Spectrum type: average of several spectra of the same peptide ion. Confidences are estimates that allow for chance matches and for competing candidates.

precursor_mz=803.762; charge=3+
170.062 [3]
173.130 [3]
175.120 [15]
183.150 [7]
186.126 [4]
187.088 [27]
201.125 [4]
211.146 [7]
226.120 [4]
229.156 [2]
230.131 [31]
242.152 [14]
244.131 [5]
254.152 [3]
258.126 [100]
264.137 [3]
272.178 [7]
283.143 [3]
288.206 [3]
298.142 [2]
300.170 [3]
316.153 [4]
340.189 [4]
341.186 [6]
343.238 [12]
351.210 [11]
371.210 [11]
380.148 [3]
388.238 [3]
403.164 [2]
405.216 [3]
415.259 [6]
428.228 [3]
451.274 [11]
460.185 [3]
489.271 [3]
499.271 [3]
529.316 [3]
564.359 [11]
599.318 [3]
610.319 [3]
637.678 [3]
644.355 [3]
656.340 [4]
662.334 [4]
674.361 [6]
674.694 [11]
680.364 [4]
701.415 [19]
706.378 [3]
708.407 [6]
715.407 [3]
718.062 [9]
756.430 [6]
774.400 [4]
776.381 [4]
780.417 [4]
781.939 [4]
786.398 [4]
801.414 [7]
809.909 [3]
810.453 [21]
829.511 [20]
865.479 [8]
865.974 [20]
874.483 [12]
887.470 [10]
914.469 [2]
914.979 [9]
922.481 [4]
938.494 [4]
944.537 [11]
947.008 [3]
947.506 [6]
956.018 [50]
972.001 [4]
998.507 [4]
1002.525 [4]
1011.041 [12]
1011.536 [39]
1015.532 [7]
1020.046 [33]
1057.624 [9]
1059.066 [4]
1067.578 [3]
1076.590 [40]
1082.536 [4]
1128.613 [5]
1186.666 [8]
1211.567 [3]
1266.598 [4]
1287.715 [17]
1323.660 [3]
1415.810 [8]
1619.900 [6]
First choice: AWIQYQGFKTEIDKHIYLR 0.99
Monoisotopic mass: 2408.2641 Da
Matched intensity: 71%
Cleavages seen: 17 of 18
Annotation: y1 (175.12), a2 (230.13), int(IQ) (242.15), int(DK) (244.13), b2 (258.13), int(WI-28) (272.18), y2 (288.21), int(WI) (300.17), y5^2+ (351.21), b3 (371.21), int(IQY) (405.22), y6^2+ (415.26), int(WIQ) (428.23), y3 (451.27), b4 (499.27), y8^2+ (529.32), y4 (564.36), y10^2+ (644.36), b5 (662.33), y16^3+ (680.36), y5 (701.42), y11^2+ (708.41), y17^3+ (718.06), y12^2+ (781.94), y13^2+ (810.45), y6 (829.51), y14-18^2+ (865.48), y14-17^2+ (865.97), y14^2+ (874.48), b15-18^2+ (914.47), y7 (944.54), y15-18^2+ (947.01), y15-17^2+ (947.51), y15^2+ (956.02), y16-18^2+ (1011.04), y16-17^2+ (1011.54), y16^2+ (1020.05), y8 (1057.62), y17-18^2+ (1067.58), y17^2+ (1076.59), y9 (1186.67), y10 (1287.72), y11 (1415.81), y13 (1619.90)

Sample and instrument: Biological source: Escherichia coli. Fragmentation used: HCD.